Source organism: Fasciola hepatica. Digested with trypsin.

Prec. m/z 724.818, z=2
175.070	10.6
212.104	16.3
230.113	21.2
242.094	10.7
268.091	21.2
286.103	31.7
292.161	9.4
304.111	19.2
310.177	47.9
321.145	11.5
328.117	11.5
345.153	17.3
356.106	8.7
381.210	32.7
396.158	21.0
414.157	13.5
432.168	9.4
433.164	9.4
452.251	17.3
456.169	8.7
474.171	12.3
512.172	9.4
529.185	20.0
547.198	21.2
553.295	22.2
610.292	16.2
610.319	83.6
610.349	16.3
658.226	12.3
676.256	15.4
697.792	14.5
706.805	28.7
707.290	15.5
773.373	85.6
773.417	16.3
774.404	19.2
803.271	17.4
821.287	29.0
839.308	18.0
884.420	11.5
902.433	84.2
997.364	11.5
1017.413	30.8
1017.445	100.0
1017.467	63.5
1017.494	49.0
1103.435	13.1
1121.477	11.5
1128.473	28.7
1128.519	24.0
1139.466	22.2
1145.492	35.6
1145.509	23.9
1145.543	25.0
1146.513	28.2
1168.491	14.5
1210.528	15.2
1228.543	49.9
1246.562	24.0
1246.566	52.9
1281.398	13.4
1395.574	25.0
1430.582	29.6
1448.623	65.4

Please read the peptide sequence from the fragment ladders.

The precursor appears at m/z 724.818 with charge 2+; its neutral mass is 1447.621 Da.

y ladder, starting at 19.018 for water plus a proton, read from the C-terminus:
y2 310.177: +291.159 = possibly K + Y
y3 381.210: +71.033 = A
y4 452.251: +71.041 = A
y5 553.295: +101.044 = T
y6 610.319: +57.024 = G
y7 773.373: +163.054 = Y
y8 902.433: +129.060 = E
y9 1017.445: +115.012 = D
y10 1145.509: +128.064 = Q
y11 1246.562: +101.053 = T
Going from the last y ion to the whole peptide (MH+): 202.07 = possibly A + M, or D + S

b series | from N-terminus | start H+ (1.007):
b? 304.111: +303.104 = an unresolved gap
b? 432.168: +128.057 = Q
b? 547.198: +115.030 = D
b? 839.308: +292.110 = possibly E + Y
b? 997.364: +158.056 = possibly A + S, or G + T

Partial sequence: {202.07}TQDEYGTAA{291.159}.

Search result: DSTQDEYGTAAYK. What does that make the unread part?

DS weighs 202.059, for the gap of 202.07.
YK weighs 291.158, for the gap of 291.159.
The whole peptide comes to 1447.610 Da, against 1447.621 measured.

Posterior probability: 0.90
Peak identities:
310.177: y2
381.210: y3
452.251: y4
553.295: y5
610.319: y6
773.373: y7
902.433: y8
1017.445: y9
1145.509: y10
1246.562: y11
304.111: b3
432.168: b4
547.198: b5
839.308: b7
997.364: b9
1139.466: b11
884.420: y8-H2O
1128.473: y10-NH3
1228.543: y11-H2O
286.103: b3-H2O
414.157: b4-H2O
529.185: b5-H2O
658.226: b6-H2O
821.287: b7-H2O
175.070: a2
1448.623: precursor
212.104: internal TQ-H2O
230.113: internal TQ
1146.513: y10 13C